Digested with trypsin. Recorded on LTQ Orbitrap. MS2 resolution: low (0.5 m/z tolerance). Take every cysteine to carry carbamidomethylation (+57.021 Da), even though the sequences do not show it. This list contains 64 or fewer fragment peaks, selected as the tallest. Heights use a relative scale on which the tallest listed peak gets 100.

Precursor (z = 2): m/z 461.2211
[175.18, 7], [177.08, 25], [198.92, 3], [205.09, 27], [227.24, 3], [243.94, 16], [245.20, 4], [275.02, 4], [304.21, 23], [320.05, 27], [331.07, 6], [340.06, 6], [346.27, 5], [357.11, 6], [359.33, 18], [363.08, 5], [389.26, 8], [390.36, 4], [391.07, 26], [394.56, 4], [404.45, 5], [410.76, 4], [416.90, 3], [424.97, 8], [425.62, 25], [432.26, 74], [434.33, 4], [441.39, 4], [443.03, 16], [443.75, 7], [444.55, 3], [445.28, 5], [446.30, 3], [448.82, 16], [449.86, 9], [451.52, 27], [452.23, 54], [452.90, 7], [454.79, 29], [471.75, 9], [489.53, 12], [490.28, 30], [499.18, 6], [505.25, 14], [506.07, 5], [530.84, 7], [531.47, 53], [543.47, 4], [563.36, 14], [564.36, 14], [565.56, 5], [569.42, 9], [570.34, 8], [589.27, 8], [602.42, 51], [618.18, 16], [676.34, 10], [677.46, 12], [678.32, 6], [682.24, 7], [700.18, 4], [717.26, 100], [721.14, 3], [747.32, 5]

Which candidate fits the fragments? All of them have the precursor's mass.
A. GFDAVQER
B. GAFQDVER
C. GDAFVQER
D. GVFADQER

A: GFDAVQER. Per candidate, the matched b and y ions number 13 for A, 6 for B, 11 for C and 6 for D.

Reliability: 0.99
Identified fragments: 175.18 is y1 | 177.08 is a2 | 205.09 is b2 | 304.21 is y2 | 320.05 is b3 | 359.33 is y6^2+ | 391.07 is b4 | 432.26 is y3 | 452.23 is prec-H2O^2+ | 490.28 is b5 | 531.47 is y4 | 602.42 is y5 | 618.18 is b6 | 717.26 is y6 | 747.32 is b7